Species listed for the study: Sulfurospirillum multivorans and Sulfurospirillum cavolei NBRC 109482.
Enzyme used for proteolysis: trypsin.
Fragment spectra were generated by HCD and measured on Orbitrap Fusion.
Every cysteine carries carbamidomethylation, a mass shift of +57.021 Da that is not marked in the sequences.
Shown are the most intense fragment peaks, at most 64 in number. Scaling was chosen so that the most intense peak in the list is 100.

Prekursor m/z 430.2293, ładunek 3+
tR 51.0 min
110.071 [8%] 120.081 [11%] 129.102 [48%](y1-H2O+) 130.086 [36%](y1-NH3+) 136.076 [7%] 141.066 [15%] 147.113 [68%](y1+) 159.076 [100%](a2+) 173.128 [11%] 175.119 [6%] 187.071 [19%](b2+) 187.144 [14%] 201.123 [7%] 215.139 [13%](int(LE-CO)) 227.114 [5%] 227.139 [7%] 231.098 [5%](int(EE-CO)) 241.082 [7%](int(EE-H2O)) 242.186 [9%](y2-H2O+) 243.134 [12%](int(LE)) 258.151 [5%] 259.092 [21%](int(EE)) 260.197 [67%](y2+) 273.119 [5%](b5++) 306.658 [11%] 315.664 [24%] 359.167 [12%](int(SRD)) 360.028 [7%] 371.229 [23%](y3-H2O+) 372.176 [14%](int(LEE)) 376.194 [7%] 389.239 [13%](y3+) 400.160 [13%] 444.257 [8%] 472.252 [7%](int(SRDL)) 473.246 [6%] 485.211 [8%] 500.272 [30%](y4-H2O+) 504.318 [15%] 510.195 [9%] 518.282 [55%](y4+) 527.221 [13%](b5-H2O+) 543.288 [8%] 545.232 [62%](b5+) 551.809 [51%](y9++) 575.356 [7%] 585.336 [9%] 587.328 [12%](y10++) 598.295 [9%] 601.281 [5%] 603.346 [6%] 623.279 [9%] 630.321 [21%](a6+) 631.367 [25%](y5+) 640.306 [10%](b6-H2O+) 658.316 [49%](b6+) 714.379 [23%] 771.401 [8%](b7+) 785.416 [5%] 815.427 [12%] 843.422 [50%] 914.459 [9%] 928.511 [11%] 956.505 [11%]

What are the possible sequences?
DASRDLLEELK
Posterior probability: 99%
Other contenders: none

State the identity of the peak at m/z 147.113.
The ion at m/z 147.113 is y1+, corresponding to the last residue (K), charge 1+.